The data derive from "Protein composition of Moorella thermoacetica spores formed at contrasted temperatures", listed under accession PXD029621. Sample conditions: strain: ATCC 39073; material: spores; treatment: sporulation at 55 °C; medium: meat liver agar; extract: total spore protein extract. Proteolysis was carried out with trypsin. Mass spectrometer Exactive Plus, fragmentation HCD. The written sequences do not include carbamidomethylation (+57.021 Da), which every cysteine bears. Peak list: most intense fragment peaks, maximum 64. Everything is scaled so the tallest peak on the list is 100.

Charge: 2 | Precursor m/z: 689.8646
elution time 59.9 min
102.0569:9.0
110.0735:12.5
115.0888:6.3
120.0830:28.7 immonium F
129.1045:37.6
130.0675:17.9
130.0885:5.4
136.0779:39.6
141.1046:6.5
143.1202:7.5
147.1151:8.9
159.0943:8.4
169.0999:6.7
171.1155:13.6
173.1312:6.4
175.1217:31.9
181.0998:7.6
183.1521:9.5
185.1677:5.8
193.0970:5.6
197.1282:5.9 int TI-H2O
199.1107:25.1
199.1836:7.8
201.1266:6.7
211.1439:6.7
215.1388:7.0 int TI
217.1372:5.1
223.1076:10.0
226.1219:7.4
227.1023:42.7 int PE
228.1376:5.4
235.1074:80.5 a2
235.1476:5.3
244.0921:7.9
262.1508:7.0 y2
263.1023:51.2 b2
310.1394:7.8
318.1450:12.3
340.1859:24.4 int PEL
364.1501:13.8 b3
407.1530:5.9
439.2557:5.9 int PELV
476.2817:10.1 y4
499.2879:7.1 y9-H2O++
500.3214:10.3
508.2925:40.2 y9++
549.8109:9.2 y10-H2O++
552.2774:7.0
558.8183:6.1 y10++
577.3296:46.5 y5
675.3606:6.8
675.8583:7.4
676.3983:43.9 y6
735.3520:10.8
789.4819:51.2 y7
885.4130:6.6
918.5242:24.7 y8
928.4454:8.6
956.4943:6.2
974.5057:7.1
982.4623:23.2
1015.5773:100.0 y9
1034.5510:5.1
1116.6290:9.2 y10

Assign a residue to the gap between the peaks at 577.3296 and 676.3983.
The step is 99.0687; valine (V) has residue mass 99.0684 and matches it.

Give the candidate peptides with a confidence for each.
DFTPELVTTISR [near certain]